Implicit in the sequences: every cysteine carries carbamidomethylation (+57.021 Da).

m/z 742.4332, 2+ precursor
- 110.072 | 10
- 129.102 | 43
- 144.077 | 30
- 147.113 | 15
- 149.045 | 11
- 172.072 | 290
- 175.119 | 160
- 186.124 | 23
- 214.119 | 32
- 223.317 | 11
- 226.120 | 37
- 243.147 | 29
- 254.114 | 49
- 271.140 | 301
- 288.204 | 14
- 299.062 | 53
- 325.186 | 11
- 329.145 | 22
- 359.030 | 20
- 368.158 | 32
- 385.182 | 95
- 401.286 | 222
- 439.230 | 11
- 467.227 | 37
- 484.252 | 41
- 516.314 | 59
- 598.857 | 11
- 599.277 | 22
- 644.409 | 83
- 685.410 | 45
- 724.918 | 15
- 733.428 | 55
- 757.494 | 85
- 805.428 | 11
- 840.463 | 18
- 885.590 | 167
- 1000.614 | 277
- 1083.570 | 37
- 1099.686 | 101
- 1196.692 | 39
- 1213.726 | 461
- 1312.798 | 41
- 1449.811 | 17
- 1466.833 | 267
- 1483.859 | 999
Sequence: NGVNVDKLKDLIR
Confidence: 0.99
Modified residues: none
Precursor error: +0.0 ppm
Backbone bonds with an ion: 12 of 12
Taxon: Nitrososphaera viennensis
Neutral mass: 1482.852 Da
Residues the ladder does not order: none
Assigned peaks: 1483.86 [parent]; 1213.73 [y10]; 271.14 [b3]; 172.07 [b2]; 1000.61 [y8]; 401.29 [y3]; 885.59 [y7]; 175.12 [y1]; 1099.69 [y9]; 385.18 [b4]; 757.49 [y6]; 644.41 [y5]; 516.31 [y4]; 733.43 [parent-18^2]; 254.11 [b3-17]; 685.41 [y12^2]; 484.25 [b5]; 1312.80 [y11]; 1196.69 [y10-17]; 467.23 [b5-17]; 1083.57 [b10]; 214.12 [internal VN]; 368.16 [b4-17]; 144.08 [a2]; 243.15 [a3]; 186.12 [internal VN-28]; 599.28 [b6]; 329.15 [internal NVD]; 840.46 [b8]; 288.20 [y2]; 598.86 [y10-17^2]

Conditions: This sample is of Nitrososphaera viennensis EN76 origin. Experimental condition: strain: EN76; material: cells; treatment: copper limitation (TETA chelator); time: 13 days; extract: TRIzol protein extract. The digesting enzyme was trypsin. The instrument in this experiment was Q Exactive Plus. Multiply charged fragments may be listed at their singly charged m/z, since the data were charge-deconvoluted.